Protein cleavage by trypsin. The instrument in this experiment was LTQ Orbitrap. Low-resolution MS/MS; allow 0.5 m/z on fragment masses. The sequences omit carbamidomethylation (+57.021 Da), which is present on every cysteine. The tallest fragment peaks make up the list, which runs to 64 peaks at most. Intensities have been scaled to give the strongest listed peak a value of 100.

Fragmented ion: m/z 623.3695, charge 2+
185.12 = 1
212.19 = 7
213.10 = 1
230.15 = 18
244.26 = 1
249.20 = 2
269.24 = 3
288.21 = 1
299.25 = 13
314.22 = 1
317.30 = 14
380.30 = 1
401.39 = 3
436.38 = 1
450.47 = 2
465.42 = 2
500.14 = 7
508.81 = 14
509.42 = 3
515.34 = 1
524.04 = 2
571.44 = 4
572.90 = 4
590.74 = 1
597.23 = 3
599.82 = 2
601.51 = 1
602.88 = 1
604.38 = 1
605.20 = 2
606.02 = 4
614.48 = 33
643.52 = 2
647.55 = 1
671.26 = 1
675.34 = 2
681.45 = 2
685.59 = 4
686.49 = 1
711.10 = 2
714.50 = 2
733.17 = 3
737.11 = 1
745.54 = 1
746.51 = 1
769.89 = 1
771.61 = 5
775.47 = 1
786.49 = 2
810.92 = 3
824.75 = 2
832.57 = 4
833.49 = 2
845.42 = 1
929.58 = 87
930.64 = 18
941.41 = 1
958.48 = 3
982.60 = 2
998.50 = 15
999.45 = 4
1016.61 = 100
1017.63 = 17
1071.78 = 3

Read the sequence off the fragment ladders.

Neutral mass 1244.724 Da (precursor m/z 623.3695, 2+).

y ions: C-terminus first, starting mass water plus a proton (19.018):
y 401.39: +382.37 = residues not identified by this step
y 571.44: +170.05 = a gap that could be A + V, or G + L/I
y 685.59: +114.15 = N
y 832.57: +146.98 = F
y 929.58: +97.01 = P
y 1016.61: +87.03 = S
From the final y ion to the full peptide (MH+): 229.12 = a gap that could be D + N, or K/Q + T

Take a proton (1.007) as the start and read the b series from the N-terminus:
b2 230.15: +229.14 = a gap that could be D + N, or K/Q + T
b3 317.30: +87.15 = S
b 958.48: +641.18 = residues not identified by this step
b 1071.78: +113.30 = L/I
From the final b ion to the whole peptide (MH+ minus water): 155.94 = R

The complement of y 401.39 lies 113.13 from b 958.48: L/I

These singly charged ions give only part of the sequence: (229.14 Da)SPFN(170.05 Da)LLR. I and L are not distinguished.

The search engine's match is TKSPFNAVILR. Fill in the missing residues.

- TK: calculated 229.143, observed 229.14
- AV: calculated 170.106, observed 170.05
Its calculated mass is 1244.724 Da, and the precursor gives 1244.724.

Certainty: high
Peak identities: 212.19 is b2-H2O, 230.15 is b2, 299.25 is b3-H2O, 317.30 is b3, 401.39 is y3, 508.81 is y9 2+, 571.44 is y5, 572.90 is y10 2+, 614.48 is precursor-H2O 2+, 685.59 is y6, 686.49 is y6 M+1, 832.57 is y7, 833.49 is y7 M+1, 929.58 is y8, 930.64 is y8 M+1, 958.48 is b9, 998.50 is y9-H2O, 999.45 is y9-H2O M+1, 1016.61 is y9, 1017.63 is y9 M+1, 1071.78 is b10